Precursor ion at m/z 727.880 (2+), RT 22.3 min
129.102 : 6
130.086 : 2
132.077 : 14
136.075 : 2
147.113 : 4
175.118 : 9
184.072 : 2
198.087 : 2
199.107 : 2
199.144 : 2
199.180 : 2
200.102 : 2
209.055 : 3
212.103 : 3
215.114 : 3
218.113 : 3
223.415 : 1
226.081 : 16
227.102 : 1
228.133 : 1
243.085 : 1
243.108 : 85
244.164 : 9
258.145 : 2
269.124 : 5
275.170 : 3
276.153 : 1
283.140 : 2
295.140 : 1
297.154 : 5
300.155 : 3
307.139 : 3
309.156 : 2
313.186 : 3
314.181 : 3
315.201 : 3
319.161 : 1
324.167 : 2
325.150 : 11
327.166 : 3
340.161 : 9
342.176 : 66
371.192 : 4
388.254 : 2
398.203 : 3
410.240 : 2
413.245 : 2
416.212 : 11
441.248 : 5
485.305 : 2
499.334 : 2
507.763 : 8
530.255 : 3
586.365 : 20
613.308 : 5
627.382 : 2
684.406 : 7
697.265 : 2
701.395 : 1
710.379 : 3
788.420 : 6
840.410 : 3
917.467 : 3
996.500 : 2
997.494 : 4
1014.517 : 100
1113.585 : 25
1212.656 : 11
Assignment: NQVVPESDSPVKR
Certainty: 99%
PTMs: none
Chemical formula: C61H103N19O22
Calculated mass: 1453.7525 Da
Cleavages seen: 9 of 12
From protein: DNA ligase 1 (Lig1, P37913)
Taxon: Mus musculus
Measured neutral mass: 1453.745 Da
Residues the ladder does not order: N1-Q2, P10-K12
Fragment annotation: [(175.118, "y1"), (199.107, "int(PE-CO)"), (199.144, "int(VV)"), (215.114, "a2"), (226.081, "b2-NH3"), (227.102, "int(PE)"), (228.133, "int(QV)"), (243.108, "b2"), (314.181, "a3"), (324.167, "b3-H2O"), (325.150, "b3-NH3"), (342.176, "b3"), (441.248, "b4"), (499.334, "y4"), (507.763, "y9++"), (586.365, "y5"), (701.395, "y6"), (788.420, "y7"), (917.467, "y8"), (996.500, "y9-H2O"), (997.494, "y9-NH3"), (1014.517, "y9"), (1113.585, "y10"), (1212.656, "y11")]

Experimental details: The sample analysed here came from Mus musculus. Proteomic profiling of mouse male germ cells isolated at nine sub-stages of spermatogenesis, from spermatogonia through meiosis to round spermatids. Each sample's peptides were split into five high-pH fractions and each fraction was analysed three times. Recorded for this sample: material: male germ cells; fraction: fraction 1. The protein sample was treated with trypsin for digestion. Instrument: Q Exactive HF, HCD.